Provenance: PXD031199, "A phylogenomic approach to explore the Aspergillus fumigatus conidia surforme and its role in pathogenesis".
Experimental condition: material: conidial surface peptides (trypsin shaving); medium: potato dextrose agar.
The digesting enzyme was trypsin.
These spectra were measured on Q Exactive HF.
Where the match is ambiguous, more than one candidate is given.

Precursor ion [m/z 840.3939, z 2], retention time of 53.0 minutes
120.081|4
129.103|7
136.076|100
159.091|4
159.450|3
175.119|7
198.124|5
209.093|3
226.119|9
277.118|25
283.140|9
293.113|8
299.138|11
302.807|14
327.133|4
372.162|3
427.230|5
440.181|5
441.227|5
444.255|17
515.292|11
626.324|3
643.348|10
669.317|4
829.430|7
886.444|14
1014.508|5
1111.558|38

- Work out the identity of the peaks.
    175.119 y1 +R
  444.255 y4 +PTA
  515.292 y5 +A
  643.348 y6 +Q
  829.430 y7 +W
  886.444 y8 +G
  1014.508 y9 +Q
  1111.558 y10 +P
  277.118 b2 +(ac)-AY
  440.181 b3 +Y
  427.230 y4-NH3
  626.324 y6-NH3
  198.124 int(PQ-CO)
  226.119 int(PQ)
  283.140 int(PQG)
  293.113 int(YE)
  299.138 int(YY-CO)
  327.133 int(YY)
  136.076 imm. Y
  159.091 imm. W

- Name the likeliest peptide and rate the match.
  (ac)-AYYEPQGWQAPTAR
Chance of being right: 0.99

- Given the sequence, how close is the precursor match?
  The error is -0.4 ppm relative to the theoretical m/z of 840.3943.

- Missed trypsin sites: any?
  No site was missed.

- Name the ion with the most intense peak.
  That peak, m/z 136.076, is imm. Y: the immonium ion of tyrosine.